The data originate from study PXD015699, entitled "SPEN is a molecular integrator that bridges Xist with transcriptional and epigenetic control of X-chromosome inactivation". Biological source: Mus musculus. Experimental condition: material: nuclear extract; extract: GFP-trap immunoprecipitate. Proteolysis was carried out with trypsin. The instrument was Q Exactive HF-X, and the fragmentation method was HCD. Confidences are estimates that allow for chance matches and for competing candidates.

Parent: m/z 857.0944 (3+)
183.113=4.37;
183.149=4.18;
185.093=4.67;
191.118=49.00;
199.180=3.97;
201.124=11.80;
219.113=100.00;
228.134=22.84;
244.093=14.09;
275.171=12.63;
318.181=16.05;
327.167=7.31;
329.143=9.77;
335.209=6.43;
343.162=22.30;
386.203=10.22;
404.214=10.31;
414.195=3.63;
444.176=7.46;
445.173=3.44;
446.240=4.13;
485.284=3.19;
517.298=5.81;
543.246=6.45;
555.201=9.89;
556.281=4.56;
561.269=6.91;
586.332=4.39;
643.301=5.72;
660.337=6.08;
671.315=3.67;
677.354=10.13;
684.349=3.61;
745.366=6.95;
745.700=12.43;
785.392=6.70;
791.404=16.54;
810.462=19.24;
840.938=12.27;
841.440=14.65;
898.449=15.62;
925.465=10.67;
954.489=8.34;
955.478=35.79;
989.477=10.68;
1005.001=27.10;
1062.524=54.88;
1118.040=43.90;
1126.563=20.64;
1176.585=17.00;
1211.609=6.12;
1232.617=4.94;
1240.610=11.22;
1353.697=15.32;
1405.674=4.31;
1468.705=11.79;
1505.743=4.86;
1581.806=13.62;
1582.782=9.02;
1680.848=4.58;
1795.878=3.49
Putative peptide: FAVQDVNDVLDLEWDRHLEQK
Probability correct: 99%
Alternative assignments: nothing close
Modifications: none; Molecular formula: C114H173N31O37; Error: +0.2 ppm; Intensity explained: 80%; Bonds covered: 17 of 20; Protein's organism: Mus musculus; Observed mass: 2568.261 Da; Stretches of unproven order: W14-D15, R16-H17, Q20-K21
Peak assignments: 191.118 is a2 | 219.113 is b2 | 228.134 is internal-VQ | 244.093 is internal-QD | 275.171 is y2 | 318.181 is b3 | 329.143 is internal-DVN | 343.162 is internal-VQD | 386.203 is y3-H2O | 404.214 is y3 | 414.195 is internal-AVQD | 444.176 is internal-DVND | 446.240 is b4 | 517.298 is y4 | 543.246 is b5-H2O | 556.281 is y8++ | 561.269 is b5 | 643.301 is b6-NH3 | 660.337 is b6 | 677.354 is y10++ | 791.404 is y12++ | 810.462 is y6 | 840.938 is y13++ | 841.440 is y13++ 13C | 898.449 is y14++ | 955.478 is y15++ | 1005.001 is y16++ | 1062.524 is y17++ | 1118.040 is y18-NH3++ | 1126.563 is y18++ | 1211.609 is y20++ | 1240.610 is y9 | 1353.697 is y10 | 1468.705 is y11 | 1581.806 is y12 | 1680.848 is y13 | 1795.878 is y14